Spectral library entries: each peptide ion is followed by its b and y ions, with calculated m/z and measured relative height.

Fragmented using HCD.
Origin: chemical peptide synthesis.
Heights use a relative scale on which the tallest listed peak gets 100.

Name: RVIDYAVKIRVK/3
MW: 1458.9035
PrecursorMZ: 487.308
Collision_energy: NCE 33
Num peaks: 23
147.113 6 y1
246.181 2 y2
256.177 1 b2
322.234 17 y5++
359.698 2 b6++
369.261 5 b3
371.769 12 y6++
402.282 8 y3
407.287 7 y7++
484.288 100 b4
488.819 22 y8++
515.366 76 y4
602.874 2 y10++
607.872 5 b10++
643.461 81 y5
647.351 62 b5
652.408 2 y11++
718.388 77 b6
742.530 43 y6
813.567 12 y7
817.457 22 b7
1091.657 2 y9
1204.741 2 y10

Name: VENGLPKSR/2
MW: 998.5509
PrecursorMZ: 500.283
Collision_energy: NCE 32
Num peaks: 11
175.119 17 y1
229.118 31 b2
244.153 4 y4++
386.227 17 y7++
400.183 10 b4
450.749 15 y8++
487.299 100 y4
600.383 9 y5
657.404 26 y6
771.447 74 y7
900.490 17 y8

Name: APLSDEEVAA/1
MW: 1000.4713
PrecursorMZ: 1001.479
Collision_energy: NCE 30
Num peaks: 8
169.097 26 b2
282.181 15 b3
369.213 23 b4
484.240 34 b5
613.283 27 b6
742.325 100 b7
841.394 66 b8
912.431 17 b9

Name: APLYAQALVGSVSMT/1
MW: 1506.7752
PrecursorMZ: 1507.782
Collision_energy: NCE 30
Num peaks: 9
169.097 10 b2
282.181 20 b3
445.245 55 b4
516.282 32 b5
644.340 100 b6
715.377 93 b7
828.461 82 b8
927.530 65 b9
984.551 18 b10

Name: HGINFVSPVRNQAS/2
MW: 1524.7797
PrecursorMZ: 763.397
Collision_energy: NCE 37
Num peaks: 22
106.050 1 y1
195.088 100 b2
308.172 29 b3
422.215 16 b4
554.307 4 b10++
569.283 13 b5
575.290 4 y5
611.328 1 b11++
666.357 1 y12++
668.352 7 b6
674.358 2 y6
675.357 4 b12++
710.876 2 b13++
755.383 6 b7
771.411 26 y7
852.436 1 b8
858.443 43 y8
957.511 30 y9
1104.580 19 y10
1218.623 37 y11
1331.707 16 y12
1388.728 30 y13

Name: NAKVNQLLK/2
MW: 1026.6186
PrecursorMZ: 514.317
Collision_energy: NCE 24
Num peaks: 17
147.113 40 y1
186.087 23 b2
260.197 26 y2
314.182 16 b3
328.180 3 b6++
373.281 6 y3
384.722 14 b7++
413.251 25 b4
421.777 89 y7++
457.295 58 y8++
501.340 3 y4
615.382 34 y5
655.352 19 b6
714.451 100 y6
768.436 28 b7
842.546 54 y7
881.520 30 b8

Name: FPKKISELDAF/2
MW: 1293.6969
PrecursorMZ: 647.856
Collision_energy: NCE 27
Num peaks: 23
166.086 32 y1
237.123 21 y2
245.128 7 b2
352.150 4 y3
373.223 4 b3
415.742 2 b7++
465.234 2 y4
472.284 14 b8++
525.795 7 y9++
529.798 65 b9++
565.316 100 b10++
574.322 42 y10++
594.277 1 y5
614.402 7 b5
681.309 2 y6
701.434 4 b6
830.477 7 b7
922.488 4 y8
943.561 16 b8
1050.583 7 y9
1058.588 14 b9
1129.625 12 b10
1147.636 4 y10

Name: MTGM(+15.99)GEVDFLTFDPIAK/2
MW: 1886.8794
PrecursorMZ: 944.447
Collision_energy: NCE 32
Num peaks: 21
147.113 5 y1
218.150 23 y2
233.095 7 b2
290.117 13 b3
331.234 3 y3
428.287 100 y4
437.152 7 b4
494.174 2 b5
543.314 16 y5
623.216 4 b6
690.382 12 y6
722.285 2 b7
791.430 26 y7
837.312 3 b8
904.514 15 y8
984.380 1 b9
1051.582 12 y9
1166.609 23 y10
1265.678 14 y11
1394.720 3 y12
1451.742 11 y13

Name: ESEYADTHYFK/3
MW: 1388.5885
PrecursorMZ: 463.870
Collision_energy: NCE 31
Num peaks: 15
147.113 41 y1
217.082 27 b2
294.181 36 y2
297.655 21 y4++
348.179 73 y5++
405.693 55 y6++
441.211 100 y7++
457.245 49 y3
522.743 34 y8++
587.264 1 y9++
594.303 26 y4
695.351 32 y5
810.378 41 y6
881.415 37 y7
1044.479 6 y8

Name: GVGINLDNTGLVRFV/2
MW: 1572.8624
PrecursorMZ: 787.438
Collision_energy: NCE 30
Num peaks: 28
157.097 16 b2
214.119 61 b3
265.155 9 y2
327.203 19 b4
421.256 61 y3
441.246 12 b5
520.324 33 y4
554.330 10 b6
567.319 2 y10++
624.341 5 y11++
633.408 11 y5
655.365 3 b13++
669.357 5 b7
680.883 2 y12++
690.430 48 y6
709.394 2 y13++
728.899 1 b14++
791.477 29 y7
884.447 1 b9
905.520 52 y8
1020.547 92 y9
1054.553 1 b11
1133.631 47 y10
1153.621 2 b12
1247.674 100 y11
1309.722 1 b13
1360.758 3 y12
1417.780 12 y13

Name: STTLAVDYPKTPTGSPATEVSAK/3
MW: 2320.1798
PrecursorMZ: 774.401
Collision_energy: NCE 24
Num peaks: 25
147.113 4 y1
189.087 8 b2
290.135 12 b3
401.719 27 y8++
403.219 15 b4
474.256 19 b5
572.796 27 y12++
573.324 8 b6
623.320 8 y13++
687.367 8 y14++
688.351 4 b7
705.378 4 y7
735.894 42 y15++
802.430 27 y8
817.425 31 y16++
874.939 69 y17++
889.463 8 y9
924.473 77 y18++
946.484 12 y10
959.991 100 y19++
1016.534 23 y20++
1067.057 27 y21++
1144.584 23 y12
1177.610 8 b11
1245.632 8 y13

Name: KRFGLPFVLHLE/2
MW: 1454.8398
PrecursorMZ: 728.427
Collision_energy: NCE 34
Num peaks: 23
148.060 7 y1
261.145 18 y2
285.203 6 b2
350.219 6 b6++
398.203 81 y3
423.753 15 b7++
432.272 1 b3
473.287 42 b8++
489.293 2 b4
511.287 17 y4
529.829 22 b9++
598.359 100 b10++
602.377 19 b5
610.356 4 y5
654.901 42 b11++
664.380 3 y11++
699.430 3 b6
846.498 16 b7
854.477 6 y7
945.567 36 b8
1024.583 1 y9
1058.651 93 b9
1195.710 6 b10

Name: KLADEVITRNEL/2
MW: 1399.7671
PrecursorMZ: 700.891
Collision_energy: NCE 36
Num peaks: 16
242.186 8 b2
313.223 7 b3
428.250 9 b4
531.289 6 y4
557.293 3 b5
570.822 2 b10++
632.336 22 y5
635.344 4 b11++
656.361 5 b6
745.420 32 y6
769.445 2 b7
844.489 27 y7
973.531 47 y8
1088.558 36 y9
1159.595 100 y10
1272.679 48 y11